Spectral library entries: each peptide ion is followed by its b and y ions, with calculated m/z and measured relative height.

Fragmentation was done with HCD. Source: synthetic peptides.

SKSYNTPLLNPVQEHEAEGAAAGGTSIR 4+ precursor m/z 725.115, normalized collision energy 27
590.326 : 999 "y6",
661.363 : 390 "y7",
1083.527 : 360 "b20(2+)",
890.435 : 290 "y18(2+)",
891.457 : 280 "b8",
533.304 : 260 "y5",
1048.008 : 260 "b19(2+)",
1119.045 : 260 "b21(2+)",
732.400 : 140 "y8",
1004.541 : 110 "b9",
699.008 : 100 "b19(3+)",
947.456 : 100 "y19(2+)",
331.185 : 80 "y7(2+)",
1118.584 : 80 "b10",
476.283 : 70 "y4",
375.235 : 60 "y3",
559.796 : 60 "b10(2+)",
681.320 : 50 "b6",
792.374 : 50 "y16(2+)",
1019.497 : 50 "b18(2+)",
722.687 : 40 "b20(3+)",
860.458 : 40 "y10",
954.976 : 40 "b17(2+)",
175.119 : 30 "y1",
216.134 : 30 "b2",
366.704 : 30 "y8(2+)",
773.396 : 30 "y23(3+)",
1003.998 : 30 "y20(2+)",
288.203 : 20 "y2",
389.690 : 20 "b7(2+)",
446.232 : 20 "b8(2+)",
502.774 : 20 "b9(2+)",
580.273 : 20 "b5",
593.959 : 20 "y18(3+)",
608.322 : 20 "b11(2+)",
657.856 : 20 "b12(2+)",
707.363 : 20 "y21(3+)",
746.366 : 20 "b21(3+)",
803.437 : 20 "y9",
841.908 : 20 "y17(2+)",
989.501 : 20 "y11",
1060.538 : 20 "y12",
1154.564 : 20 "b22(2+)",
663.823 : 10 "y14(2+)",
680.001 : 10 "b18(3+)",
739.713 : 10 "y22(3+)",
919.458 : 10 "b16(2+)",
1189.581 : 10 "y13"

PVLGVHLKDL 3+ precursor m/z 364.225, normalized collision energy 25
447.774 : 999 "y8(2+)",
197.128 : 529 "b2",
497.308 : 430 "y9(2+)",
781.457 : 390 "y7",
391.232 : 370 "y7(2+)",
313.187 : 310 "y5(2+)",
488.308 : 200 "y4",
367.234 : 180 "b4",
375.224 : 170 "y3",
302.184 : 160 "b6(2+)",
132.102 : 150 "y1",
247.129 : 130 "y2",
625.367 : 130 "y5",
466.302 : 100 "b5",
480.287 : 100 "b9(2+)",
310.213 : 90 "b3",
362.721 : 80 "y6(2+)",
422.774 : 80 "b8(2+)",
603.361 : 40 "b6",
894.541 : 40 "y8",
358.726 : 20 "b7(2+)",
716.445 : 20 "b7",
724.435 : 20 "y6"

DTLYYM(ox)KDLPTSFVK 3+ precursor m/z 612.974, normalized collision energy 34
678.382 : 999 "y6",
217.082 : 410 "b2",
339.695 : 280 "y6(2+)",
906.493 : 260 "y8",
147.113 : 230 "y1",
581.329 : 210 "y5",
791.466 : 210 "y7",
1034.588 : 210 "y9",
591.315 : 190 "y10(2+)",
480.282 : 180 "y4",
754.379 : 180 "y12(2+)",
246.181 : 170 "y2",
1046.450 : 170 "b8",
672.847 : 160 "y11(2+)",
330.166 : 120 "b3",
393.250 : 100 "y3",
810.921 : 90 "y13(2+)",
517.798 : 60 "y9(2+)",
493.229 : 50 "b4",
197.128 : 40 "y3(2+)",
1181.623 : 40 "y10",
656.293 : 20 "b5",
931.423 : 20 "b7",
1159.534 : 10 "b9"

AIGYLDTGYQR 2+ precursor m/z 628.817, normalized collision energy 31
1072.506 : 999 "y9",
739.337 : 709 "y6",
852.421 : 639 "y7",
624.310 : 609 "y5",
185.128 : 390 "b2",
242.150 : 340 "b3",
523.262 : 180 "y4",
1015.484 : 130 "y8",
405.213 : 120 "b4",
175.119 : 90 "y1",
303.178 : 80 "y2",
466.241 : 40 "y3"

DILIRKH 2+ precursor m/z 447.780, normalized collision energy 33
156.077 : 999 "y1",
666.441 : 749 "y5",
553.357 : 410 "y4",
333.724 : 340 "y5(2+)",
739.482 : 280 "b6",
229.118 : 260 "b2",
440.273 : 130 "y3",
390.266 : 110 "y6(2+)",
342.202 : 90 "b3",
611.388 : 30 "b5",
277.182 : 20 "y4(2+)",
284.172 : 20 "y2"

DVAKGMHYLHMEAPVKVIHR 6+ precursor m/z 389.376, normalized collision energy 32
425.262 : 999 "y3",
524.330 : 709 "y4",
175.119 : 539 "y1",
312.178 : 509 "y2",
652.425 : 340 "y5",
424.777 : 280 "y7(2+)",
326.716 : 180 "y5(2+)",
460.295 : 150 "y8(2+)",
215.103 : 100 "b2",
262.669 : 90 "y4(2+)",
283.520 : 90 "y7(3+)",
576.785 : 90 "b10(2+)",
213.135 : 80 "y3(2+)",
751.494 : 70 "y6",
376.250 : 60 "y6(2+)",
439.580 : 60 "y11(3+)",
471.553 : 60 "b12(3+)",
590.337 : 60 "y10(2+)",
848.547 : 60 "y7",
156.593 : 50 "y2(2+)",
658.866 : 50 "y11(2+)",
739.356 : 50 "b7",
384.859 : 20 "b10(3+)",
471.256 : 20 "b5",
495.232 : 20 "b13(3+)",
640.003 : 20 "y16(3+)",
706.826 : 20 "b12(2+)",
919.584 : 20 "y8",
1015.503 : 20 "b9",
1048.626 : 20 "y9",
477.275 : 10 "y12(3+)",
531.629 : 10 "y13(3+)",
642.305 : 10 "b11(2+)",
742.345 : 10 "b13(2+)"